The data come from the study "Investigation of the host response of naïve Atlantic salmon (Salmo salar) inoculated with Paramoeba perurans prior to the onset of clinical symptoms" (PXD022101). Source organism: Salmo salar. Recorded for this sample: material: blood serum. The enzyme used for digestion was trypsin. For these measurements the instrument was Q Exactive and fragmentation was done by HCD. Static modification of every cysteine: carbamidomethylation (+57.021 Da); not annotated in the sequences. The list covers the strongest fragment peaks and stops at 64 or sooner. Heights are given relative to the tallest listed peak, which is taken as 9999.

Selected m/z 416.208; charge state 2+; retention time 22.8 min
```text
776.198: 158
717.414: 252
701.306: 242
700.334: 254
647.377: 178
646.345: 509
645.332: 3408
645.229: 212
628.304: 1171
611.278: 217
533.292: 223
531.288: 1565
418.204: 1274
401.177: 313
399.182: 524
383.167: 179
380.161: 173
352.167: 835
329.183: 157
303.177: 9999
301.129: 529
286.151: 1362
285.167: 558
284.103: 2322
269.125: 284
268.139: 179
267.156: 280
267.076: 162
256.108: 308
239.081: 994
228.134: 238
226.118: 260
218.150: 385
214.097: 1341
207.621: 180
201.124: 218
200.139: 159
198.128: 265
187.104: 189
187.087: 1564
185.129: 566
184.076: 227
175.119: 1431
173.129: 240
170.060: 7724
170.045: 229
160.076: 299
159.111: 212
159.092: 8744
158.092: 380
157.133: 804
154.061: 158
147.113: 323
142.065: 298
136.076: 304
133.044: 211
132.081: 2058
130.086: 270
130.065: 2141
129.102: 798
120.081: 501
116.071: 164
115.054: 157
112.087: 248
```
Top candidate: WGGQQGAK - medium
Annotated peaks:
y1-18: 129.102
y1-17: 130.086
y1: 147.113
immonium W: 159.092
y2-18: 200.139
y2-17: 201.124
y2: 218.150
b3: 301.129
y5: 531.288
y7-17: 628.304
y7: 645.332